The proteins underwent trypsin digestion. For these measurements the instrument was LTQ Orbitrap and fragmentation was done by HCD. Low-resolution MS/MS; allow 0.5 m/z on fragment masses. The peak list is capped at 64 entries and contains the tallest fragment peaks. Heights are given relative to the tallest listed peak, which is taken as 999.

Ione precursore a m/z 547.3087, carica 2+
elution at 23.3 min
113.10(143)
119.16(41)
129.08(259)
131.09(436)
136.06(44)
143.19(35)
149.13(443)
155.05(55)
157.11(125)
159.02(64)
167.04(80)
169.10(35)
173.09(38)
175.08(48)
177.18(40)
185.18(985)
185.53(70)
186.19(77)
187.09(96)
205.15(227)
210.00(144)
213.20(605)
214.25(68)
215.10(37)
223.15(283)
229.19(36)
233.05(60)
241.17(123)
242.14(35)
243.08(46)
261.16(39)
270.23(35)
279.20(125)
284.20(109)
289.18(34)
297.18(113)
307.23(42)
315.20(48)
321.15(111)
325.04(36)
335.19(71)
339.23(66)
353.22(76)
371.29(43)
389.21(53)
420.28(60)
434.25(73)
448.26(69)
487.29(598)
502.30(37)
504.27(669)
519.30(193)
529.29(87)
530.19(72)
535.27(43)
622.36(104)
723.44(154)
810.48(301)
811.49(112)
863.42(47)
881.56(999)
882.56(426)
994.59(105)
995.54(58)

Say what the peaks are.
129.08: y1-H2O
185.18: a2
213.20: b2
284.20: b3
321.15: y3
353.22: b4-H2O
371.29: b4
434.25: y4
535.27: y5
622.36: y6
723.44: y7
810.48: y8
811.49: y8 iso1
863.42: y9-H2O
881.56: y9
882.56: y9 iso1
994.59: y10
995.54: y10 iso1

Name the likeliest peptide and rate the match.
1) VLASTSTLSSK | 99%

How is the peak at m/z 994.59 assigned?
The peak at m/z 994.59 is assigned to y10, which represents the last 10 residues (LASTSTLSSK), charge 1+.

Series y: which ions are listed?
y3, y4, y5, y6, y7, y8, y9 and y10.

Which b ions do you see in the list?
b2, b3 and b4.

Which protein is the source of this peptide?
Zinc finger CCCH domain-containing protein 3 (Zc3h3, Q8CHP0), residues 858 to 868.